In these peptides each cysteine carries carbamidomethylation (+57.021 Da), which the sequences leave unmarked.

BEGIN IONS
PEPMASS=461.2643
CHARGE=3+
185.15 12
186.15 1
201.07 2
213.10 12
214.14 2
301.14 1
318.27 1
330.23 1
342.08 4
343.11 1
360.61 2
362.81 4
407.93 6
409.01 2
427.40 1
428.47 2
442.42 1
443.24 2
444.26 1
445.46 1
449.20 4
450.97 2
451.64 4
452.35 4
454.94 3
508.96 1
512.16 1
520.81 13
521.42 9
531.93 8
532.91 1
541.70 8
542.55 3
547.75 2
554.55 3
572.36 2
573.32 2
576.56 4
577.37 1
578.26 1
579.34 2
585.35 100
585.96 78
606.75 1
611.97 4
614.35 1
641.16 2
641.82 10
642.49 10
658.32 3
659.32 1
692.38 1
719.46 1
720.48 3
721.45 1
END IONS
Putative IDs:
1) VLELLRPNENGK: 0.99
Mods: none; Formula: C60H104N18O19; Matched intensity: 46%; Backbone bonds with an ion: 5 of 11; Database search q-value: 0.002; Source protein: Splicing factor 3B subunit 3 (CHLRE_08g372800v5, A0A2K3DHC5); Organism: Chlamydomonas reinhardtii; Measured neutral mass: 1380.771 Da; Stretches of unproven order: P7-K12
Peak identities:
a2: 185.15
b2: 213.10
b3: 342.08
b6^2+: 362.81
y7^2+: 407.93
y9^2+: 520.81
y10^2+: 585.35
y11^2+: 641.82
y6: 658.32
y6 13C: 659.32

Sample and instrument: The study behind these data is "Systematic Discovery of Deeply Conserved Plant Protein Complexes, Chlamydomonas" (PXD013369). The sample derives from Chlamydomonas reinhardtii. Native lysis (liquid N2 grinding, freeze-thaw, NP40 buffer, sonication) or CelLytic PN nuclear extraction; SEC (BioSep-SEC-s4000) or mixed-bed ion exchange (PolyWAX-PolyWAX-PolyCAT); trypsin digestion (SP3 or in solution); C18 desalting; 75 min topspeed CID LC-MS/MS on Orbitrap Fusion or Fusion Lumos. Conditions of this sample: run type: fraction series; strain: UTEX 2337 (cell wall-less); material: whole cells; extract: nuclear extract (CelLytic PN kit); method: size exclusion fractionation (BioSep-SEC-s4000), Orbitrap Fusion; fraction: 27. The peptides come from proteins digested with trypsin. The fragment scans are low resolution (about ±0.5 m/z).